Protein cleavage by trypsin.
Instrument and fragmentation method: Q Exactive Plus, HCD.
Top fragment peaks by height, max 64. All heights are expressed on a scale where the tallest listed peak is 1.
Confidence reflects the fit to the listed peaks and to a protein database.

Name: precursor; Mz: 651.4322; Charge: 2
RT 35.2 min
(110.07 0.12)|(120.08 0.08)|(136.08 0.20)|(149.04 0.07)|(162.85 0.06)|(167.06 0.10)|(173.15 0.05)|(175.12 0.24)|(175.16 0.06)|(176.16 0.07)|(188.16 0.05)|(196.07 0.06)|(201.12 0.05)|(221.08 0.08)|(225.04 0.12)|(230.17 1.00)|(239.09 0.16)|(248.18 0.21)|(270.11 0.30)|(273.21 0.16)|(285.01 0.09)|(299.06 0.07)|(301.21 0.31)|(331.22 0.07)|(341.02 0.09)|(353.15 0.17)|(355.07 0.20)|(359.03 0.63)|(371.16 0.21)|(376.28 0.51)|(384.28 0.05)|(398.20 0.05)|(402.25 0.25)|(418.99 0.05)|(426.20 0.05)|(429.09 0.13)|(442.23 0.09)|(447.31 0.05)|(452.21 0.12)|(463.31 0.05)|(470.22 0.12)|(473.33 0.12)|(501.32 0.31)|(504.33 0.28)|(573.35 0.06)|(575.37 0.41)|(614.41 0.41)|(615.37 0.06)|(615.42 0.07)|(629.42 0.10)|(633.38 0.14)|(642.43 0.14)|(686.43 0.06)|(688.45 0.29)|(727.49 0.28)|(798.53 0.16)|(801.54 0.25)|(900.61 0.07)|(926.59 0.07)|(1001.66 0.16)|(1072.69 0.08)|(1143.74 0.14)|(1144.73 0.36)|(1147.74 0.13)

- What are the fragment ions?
    376.28 y1 +K[TMT6plex]
  504.33 y2 +Q
  575.37 y3 +A
  688.45 y4 +L
  801.54 y5 +L
  900.61 y6 +V
  1001.66 y7 +T
  301.21 b1 +[TMT6plex]-A
  402.25 b2 +T
  501.32 b3 +V
  614.41 b4 +L
  727.49 b5 +L
  798.53 b6 +A
  926.59 b7 +Q
  273.21 a1
  473.33 a3
  642.43 p-H2O^2
  230.17 whole tag

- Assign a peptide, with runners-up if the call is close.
  [TMT6plex]-ATVLLAQK[TMT6plex]
Confidence: firm, 99%
Not ruled out: -

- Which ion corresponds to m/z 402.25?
  The peak at m/z 402.25 belongs to b2, i.e. the first 2 residues (AT), charge 1+.

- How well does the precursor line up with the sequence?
  The m/z calculates to 651.4315, so the error is +1.1 ppm.

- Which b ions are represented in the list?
  b1, b2, b3, b4, b5, b6 and b7.

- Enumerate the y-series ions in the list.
  y1, y2, y3, y4, y5, y6 and y7.